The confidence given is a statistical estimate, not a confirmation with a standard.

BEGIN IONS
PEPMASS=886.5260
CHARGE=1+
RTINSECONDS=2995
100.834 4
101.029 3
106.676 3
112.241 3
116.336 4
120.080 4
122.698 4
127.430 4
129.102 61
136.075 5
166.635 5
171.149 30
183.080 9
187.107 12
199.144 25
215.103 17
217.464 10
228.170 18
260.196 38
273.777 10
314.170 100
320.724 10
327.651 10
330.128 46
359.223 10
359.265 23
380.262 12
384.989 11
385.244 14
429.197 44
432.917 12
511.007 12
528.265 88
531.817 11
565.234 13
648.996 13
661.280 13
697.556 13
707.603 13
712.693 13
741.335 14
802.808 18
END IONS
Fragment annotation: {"y2": 260.196, "y3": 359.265, "b2": 199.144, "b3": 314.170, "b5": 528.265, "a2": 171.149, "internal-DVD": 330.128, "internal-VDVD": 429.197}
Best candidate: VVDVDVKL
Probability: 95%
Mods: none; Error: +1.8 ppm; Intensity explained: 50%; Backbone bonds with an ion: 4 of 7; Source protein: Kinesin-like protein KIF3B (KIF3B, O15066); Protein positions: 31-38; Taxon: Homo sapiens; Observed mass: 885.519 Da; Order not fixed by the main ion series: V4-D5, K7-L8

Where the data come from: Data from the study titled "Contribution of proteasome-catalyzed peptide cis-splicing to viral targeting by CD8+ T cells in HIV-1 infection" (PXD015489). The sample material stems from Homo sapiens. The sample: strain: C8166; material: T cell line cells; treatment: HIV-1 IIIB infection; extract: HLA class I-bound peptides (W6/32 immunoprecipitation). Digestion protocol: none (no protease). Which instrument? Orbitrap Fusion Lumos.